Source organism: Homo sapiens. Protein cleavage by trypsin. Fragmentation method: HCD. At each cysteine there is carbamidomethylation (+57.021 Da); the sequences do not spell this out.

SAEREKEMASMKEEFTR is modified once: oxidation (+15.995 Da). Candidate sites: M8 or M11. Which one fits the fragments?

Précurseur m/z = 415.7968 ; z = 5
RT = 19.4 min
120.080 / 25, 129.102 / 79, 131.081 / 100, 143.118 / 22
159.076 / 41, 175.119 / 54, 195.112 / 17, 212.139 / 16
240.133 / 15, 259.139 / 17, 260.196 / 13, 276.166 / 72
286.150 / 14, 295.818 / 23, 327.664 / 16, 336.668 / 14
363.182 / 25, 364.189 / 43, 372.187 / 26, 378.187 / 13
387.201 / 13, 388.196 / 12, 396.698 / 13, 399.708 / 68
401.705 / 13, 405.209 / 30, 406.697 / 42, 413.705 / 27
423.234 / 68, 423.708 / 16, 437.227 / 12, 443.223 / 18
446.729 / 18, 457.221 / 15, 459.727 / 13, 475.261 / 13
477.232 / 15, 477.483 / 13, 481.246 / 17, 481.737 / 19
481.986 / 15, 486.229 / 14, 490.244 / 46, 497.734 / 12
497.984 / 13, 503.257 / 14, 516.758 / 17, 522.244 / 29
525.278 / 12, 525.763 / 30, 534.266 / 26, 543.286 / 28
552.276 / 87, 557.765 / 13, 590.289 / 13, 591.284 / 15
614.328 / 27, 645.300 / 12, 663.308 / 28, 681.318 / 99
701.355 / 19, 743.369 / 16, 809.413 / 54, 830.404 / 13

What is seen for y_8^2 at 522.244 and y_9^2 at 557.765 fits M11 and does not fit M8. The modification is on M11: SAEREKEMASM[Oxidation]KEEFTR.

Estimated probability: 95%
Peak assignments: 175.12 -> y_1, 276.17 -> y_2, 423.23 -> y_3, 552.28 -> y_4, 681.32 -> y_5, 809.41 -> y_6, 405.21 -> y_6^2, 522.24 -> y_8^2, 557.77 -> y_9^2, 663.31 -> y_16^3, 159.08 -> b_2, 701.36 -> b_6, 830.40 -> b_7, 259.14 -> y_2-NH3, 534.27 -> y_4-H2O, 396.70 -> y_6-NH3^2, 490.24 -> y_8-CH4SO^2, 525.76 -> y_9-CH4SO^2, 406.70 -> b_7-H2O^2, 131.08 -> a_2, 286.15 -> internal-ER, 486.23 -> internal-AERE, 543.29 -> internal-EREK, 120.08 -> Imm-F